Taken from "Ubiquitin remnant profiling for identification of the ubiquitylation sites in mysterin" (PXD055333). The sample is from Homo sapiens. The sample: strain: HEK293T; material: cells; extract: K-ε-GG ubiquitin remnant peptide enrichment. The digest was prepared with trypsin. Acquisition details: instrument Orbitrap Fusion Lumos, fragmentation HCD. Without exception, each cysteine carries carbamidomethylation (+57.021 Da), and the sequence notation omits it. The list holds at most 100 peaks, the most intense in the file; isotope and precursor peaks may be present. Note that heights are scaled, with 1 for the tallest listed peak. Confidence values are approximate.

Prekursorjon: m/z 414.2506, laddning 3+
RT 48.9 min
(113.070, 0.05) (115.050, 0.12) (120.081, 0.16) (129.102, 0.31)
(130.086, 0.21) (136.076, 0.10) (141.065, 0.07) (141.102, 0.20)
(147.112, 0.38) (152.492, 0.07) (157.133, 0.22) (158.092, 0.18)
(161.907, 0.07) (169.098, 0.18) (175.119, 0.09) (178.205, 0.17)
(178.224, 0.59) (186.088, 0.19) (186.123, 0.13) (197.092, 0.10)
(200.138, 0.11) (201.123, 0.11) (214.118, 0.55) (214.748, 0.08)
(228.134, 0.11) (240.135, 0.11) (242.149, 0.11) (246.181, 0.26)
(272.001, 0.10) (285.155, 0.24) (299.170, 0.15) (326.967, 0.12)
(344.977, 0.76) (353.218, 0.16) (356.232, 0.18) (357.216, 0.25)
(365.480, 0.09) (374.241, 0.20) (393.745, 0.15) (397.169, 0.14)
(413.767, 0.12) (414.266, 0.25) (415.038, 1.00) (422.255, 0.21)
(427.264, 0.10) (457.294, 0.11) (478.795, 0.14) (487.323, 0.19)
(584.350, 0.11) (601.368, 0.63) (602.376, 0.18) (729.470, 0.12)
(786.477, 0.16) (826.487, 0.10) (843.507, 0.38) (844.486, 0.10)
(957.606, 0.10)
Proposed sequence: VNALK[GG]NLQVK
Probability correct: 99%
Formula: C54H97N17O16 | Monoisotopic mass: 1239.7299 Da | Precursor mass error: +0.0 ppm | Measured neutral mass: 1239.730 Da | Residues the ladder does not order: V1-N2
Ions assigned:
- 129.102: y1-H2O
- 130.086: y1-NH3
- 147.112: y1
- 158.092: int. NA-CO
- 186.088: int. NA
- 186.123: a2
- 197.092: b2-NH3
- 200.138: int. NL-CO
- 214.118: b2
- 228.134: int. NL
- 242.149: int. LQ
- 246.181: y2
- 285.155: b3
- 299.170: int. NAL
- 357.216: y3-NH3
- 374.241: y3
- 422.255: y6++
- 427.264: int. ALK[GG]
- 478.795: y7++
- 487.323: y4
- 601.368: y5
- 602.376: y5 M+1
- 843.507: y6